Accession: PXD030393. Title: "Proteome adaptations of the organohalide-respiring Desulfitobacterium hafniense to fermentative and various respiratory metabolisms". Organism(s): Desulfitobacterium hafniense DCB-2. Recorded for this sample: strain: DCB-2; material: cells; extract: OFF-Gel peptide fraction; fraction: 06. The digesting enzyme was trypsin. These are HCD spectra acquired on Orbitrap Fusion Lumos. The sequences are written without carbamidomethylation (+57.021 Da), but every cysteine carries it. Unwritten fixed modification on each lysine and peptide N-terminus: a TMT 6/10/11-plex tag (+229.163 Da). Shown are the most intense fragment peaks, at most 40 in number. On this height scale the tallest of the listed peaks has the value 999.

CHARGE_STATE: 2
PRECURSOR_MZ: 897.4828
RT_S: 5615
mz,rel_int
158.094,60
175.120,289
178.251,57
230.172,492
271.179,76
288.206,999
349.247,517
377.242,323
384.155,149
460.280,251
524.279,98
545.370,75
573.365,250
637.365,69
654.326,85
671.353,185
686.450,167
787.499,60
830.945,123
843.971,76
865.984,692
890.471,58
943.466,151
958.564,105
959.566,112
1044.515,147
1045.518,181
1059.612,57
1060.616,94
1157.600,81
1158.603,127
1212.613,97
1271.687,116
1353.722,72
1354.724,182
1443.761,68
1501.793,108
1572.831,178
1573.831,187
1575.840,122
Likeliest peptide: FM[Oxidation]LITGNTPGNDLR
Est. probability: 99%
Other possibilities: -
Modifications: oxidation on M2
Elemental formula: C75[13C]4H129N20[15N]O24S
Precursor error: +9.2 ppm
Share of listed intensity explained: 68%
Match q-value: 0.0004
Organism: Desulfitobacterium hafniense
Order not fixed by the main ion series: G6-T8, P9-D12
Peak identities: 158.094: y1-NH3 | 175.120: y1 | 230.172: whole tag | 271.179: y2-NH3 | 288.206: y2 | 349.247: a1 | 377.242: b1 | 384.155: internal PGND | 460.280: b2-CH4SO | 524.279: b2 | 573.365: b3-CH4SO | 637.365: b3 | 654.326: y6-NH3 | 671.353: y6 | 686.450: b4-CH4SO | 787.499: b5-CH4SO | 943.466: y9 | 958.564: b7-CH4SO | 959.566: b7-CH4SO isotope | 1044.515: y10 | 1045.518: y10 isotope | 1059.612: b8-CH4SO | 1157.600: y11 | 1353.722: y13-CH4SO